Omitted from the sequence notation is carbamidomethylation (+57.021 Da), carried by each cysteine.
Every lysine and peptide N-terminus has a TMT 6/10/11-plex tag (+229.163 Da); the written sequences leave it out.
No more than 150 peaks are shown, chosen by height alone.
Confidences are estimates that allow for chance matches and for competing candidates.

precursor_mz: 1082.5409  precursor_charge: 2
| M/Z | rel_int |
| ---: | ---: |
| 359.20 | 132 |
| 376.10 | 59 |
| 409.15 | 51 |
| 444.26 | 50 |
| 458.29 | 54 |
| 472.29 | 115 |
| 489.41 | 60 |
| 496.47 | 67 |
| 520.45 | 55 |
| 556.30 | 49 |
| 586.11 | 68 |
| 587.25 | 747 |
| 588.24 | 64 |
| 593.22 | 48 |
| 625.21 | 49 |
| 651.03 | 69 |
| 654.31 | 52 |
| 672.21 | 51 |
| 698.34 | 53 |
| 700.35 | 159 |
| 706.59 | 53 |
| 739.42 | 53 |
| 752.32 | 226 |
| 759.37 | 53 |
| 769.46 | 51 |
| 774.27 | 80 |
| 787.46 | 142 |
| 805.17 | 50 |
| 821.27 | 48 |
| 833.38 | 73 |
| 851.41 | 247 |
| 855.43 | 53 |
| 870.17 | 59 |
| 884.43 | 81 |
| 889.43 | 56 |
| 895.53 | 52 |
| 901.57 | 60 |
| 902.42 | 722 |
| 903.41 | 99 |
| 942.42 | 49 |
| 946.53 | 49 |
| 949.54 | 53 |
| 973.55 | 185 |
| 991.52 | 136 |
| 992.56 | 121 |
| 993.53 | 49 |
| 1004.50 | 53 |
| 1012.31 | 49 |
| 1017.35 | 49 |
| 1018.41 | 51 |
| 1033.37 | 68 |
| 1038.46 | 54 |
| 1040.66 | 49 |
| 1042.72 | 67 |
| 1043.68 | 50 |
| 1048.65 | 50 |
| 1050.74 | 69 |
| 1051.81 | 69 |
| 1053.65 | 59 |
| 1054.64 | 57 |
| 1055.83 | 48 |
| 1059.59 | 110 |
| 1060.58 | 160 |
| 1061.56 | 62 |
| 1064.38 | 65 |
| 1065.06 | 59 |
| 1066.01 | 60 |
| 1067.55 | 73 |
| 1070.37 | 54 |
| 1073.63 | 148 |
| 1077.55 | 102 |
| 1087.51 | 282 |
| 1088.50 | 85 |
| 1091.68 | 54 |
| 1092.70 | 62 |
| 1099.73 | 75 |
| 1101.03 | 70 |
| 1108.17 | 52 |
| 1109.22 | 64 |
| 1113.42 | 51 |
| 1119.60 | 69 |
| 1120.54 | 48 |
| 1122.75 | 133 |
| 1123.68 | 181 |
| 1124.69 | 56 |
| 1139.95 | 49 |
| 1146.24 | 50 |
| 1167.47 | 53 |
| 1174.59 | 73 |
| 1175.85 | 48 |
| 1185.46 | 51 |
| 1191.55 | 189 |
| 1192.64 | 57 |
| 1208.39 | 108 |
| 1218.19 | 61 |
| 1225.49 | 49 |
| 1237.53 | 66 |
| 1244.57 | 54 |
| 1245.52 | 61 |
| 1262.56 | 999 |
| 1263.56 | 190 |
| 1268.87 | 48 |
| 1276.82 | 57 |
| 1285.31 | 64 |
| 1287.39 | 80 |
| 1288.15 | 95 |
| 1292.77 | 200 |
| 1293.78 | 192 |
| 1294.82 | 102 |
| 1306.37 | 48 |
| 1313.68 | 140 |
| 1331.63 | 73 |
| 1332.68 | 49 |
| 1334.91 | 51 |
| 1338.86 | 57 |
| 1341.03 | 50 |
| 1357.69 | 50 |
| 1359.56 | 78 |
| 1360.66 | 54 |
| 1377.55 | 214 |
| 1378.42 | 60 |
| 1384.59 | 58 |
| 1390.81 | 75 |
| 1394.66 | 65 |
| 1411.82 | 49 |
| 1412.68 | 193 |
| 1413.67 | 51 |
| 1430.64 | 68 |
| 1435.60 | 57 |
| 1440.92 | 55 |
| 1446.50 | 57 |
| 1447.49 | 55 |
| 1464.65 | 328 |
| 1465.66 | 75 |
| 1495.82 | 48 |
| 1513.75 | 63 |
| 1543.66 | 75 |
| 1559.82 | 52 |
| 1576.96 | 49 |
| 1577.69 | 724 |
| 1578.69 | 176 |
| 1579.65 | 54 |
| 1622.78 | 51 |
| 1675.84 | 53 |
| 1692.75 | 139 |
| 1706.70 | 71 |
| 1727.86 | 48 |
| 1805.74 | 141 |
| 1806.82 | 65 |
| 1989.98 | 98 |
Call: ELDLSDANPEVTMTMLR
Confidence in the match: high, 99%
Molecular formula: C88[13C]4H155N22[15N]O32S2
Calculated mass: 2163.0754 Da
Mass error: -3.8 ppm
Intensity explained: 53%
Bonds covered: 12 of 16
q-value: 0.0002
Measured neutral mass: 2163.067 Da
Fragment matches: b(1) = 359.20; a(2) = 444.26; b(2) = 472.29; b(3) = 587.25; b(3) iso1 = 588.24; b(4) = 700.35; y(6) = 752.32; a(5) = 759.37; b(5)-H2O = 769.46; b(5) = 787.46; y(7)-H2O = 833.38; y(7) = 851.41; b(6)-H2O = 884.43; b(6) = 902.42; b(7) = 973.55; p-H2O^2 = 1073.63; y(9) = 1077.55; b(8) = 1087.51; b(8) iso1 = 1088.50; b(9)-NH3 = 1167.47; y(10)-NH3 = 1174.59; y(10) = 1191.55; y(10) iso1 = 1192.64; y(11)-H2O = 1244.57; y(11)-NH3 = 1245.52; y(11) = 1262.56; y(11) iso1 = 1263.56; b(10) = 1313.68; y(12)-H2O = 1359.56; y(12) = 1377.55; y(12) iso1 = 1378.42; b(11)-H2O = 1394.66; b(11) = 1412.68; b(11) iso1 = 1413.67; y(13) = 1464.65; y(13) iso1 = 1465.66; b(12) = 1513.75; y(14) = 1577.69; y(14) iso1 = 1578.69; y(15) = 1692.75; b(14)-H2O = 1727.86; y(16) = 1805.74; y(16) iso1 = 1806.82; b(16) = 1989.98

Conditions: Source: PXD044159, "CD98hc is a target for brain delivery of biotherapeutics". The sample is from Homo sapiens. Enzyme: trypsin. Instrument used: Orbitrap Fusion. Fragmentation used: CID. Expect fragment mass errors of up to 0.5 m/z.